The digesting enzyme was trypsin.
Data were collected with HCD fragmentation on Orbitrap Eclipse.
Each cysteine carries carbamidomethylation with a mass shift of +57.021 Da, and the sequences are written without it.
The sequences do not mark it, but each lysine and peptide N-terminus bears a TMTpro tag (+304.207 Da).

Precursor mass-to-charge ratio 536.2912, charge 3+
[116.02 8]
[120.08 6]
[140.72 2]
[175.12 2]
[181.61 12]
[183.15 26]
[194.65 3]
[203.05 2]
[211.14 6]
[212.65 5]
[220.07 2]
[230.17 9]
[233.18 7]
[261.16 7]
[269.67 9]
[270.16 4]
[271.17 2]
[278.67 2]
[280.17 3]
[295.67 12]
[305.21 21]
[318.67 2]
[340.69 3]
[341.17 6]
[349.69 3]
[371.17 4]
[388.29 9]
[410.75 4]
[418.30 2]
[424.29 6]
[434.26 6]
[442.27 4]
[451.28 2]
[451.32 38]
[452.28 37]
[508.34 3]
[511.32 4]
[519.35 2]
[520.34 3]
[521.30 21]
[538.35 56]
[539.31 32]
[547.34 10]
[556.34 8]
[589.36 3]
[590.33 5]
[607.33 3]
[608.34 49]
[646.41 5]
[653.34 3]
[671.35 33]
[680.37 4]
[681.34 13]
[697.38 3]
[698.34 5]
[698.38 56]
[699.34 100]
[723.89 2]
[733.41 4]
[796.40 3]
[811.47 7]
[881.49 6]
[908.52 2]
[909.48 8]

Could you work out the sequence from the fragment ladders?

Precursor record: m/z 536.2912 | charge 3+ | neutral mass 1605.852 Da.

Beginning at water plus a proton (19.018), read the y ions from the C-terminus:
y1 451.32: +432.30 = K(+304.21)
y2 538.35: +87.03 = S
y3 698.38: +160.03 = C(+57.02)
y4 811.47: +113.09 = L/I
y5 908.52: +97.05 = P
What remains between the final y ion and the whole peptide (MH+)? 698.34 = an open gap

Here is the b series, read from the N-terminus and starting from a proton (1.007):
b1 452.28: +451.27 = F with the terminal +304.21
b2 539.31: +87.03 = S
b3 699.34: +160.03 = C(+57.02)
b4 796.40: +97.06 = P
b5 909.48: +113.08 = L/I
What remains between the final b ion and the whole peptide (MH+, less water)? 679.37 = an open gap

Matched peptide: FSCPLCSK. Calculated mass: 1605.850 Da. The masses do not tell L from I, so that choice is not read from the ladders.

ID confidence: 99%
What each peak is:
451.32,y1
538.35,y2
698.38,y3
349.69,y3^2
811.47,y4
908.52,y5
452.28,b1
539.31,b2
699.34,b3
796.40,b4
909.48,b5
520.34,y2-H2O
680.37,y3-H2O
340.69,y3-H2O^2
521.30,b2-H2O
681.34,b3-H2O
424.29,a1
511.32,a2
671.35,a3
881.49,a5
183.15,internal PL-CO
211.14,internal PL
371.17,internal CPL
120.08,imm(F)
305.21,intact tag